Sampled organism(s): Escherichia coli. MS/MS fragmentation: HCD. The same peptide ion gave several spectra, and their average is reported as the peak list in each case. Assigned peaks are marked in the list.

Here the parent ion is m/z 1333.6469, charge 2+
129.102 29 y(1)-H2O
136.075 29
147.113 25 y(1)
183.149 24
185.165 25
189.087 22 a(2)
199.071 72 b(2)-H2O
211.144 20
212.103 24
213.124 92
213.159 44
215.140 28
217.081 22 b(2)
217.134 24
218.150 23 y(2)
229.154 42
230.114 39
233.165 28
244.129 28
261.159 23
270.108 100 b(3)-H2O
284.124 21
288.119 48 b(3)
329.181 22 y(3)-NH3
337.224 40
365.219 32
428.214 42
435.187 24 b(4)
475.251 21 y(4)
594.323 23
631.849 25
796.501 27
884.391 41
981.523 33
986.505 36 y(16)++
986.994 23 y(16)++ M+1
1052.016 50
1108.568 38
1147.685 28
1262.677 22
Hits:
1. DTAFLM[+15.9949]EQLELREELDEIEQAK: 90%
Chemical formula: C114H184N28O43S | Calculated monoisotopic mass: 2665.2793 Da | Bonds covered: 7 of 21 | Protein match: Co-chaperone protein HscB (hscB, P0A6L9) | Residues: 88-109 | Protein's organism: Escherichia coli | Order not shown by the fragments: D1-T2, L5-M6, E7-I18, E19-Q20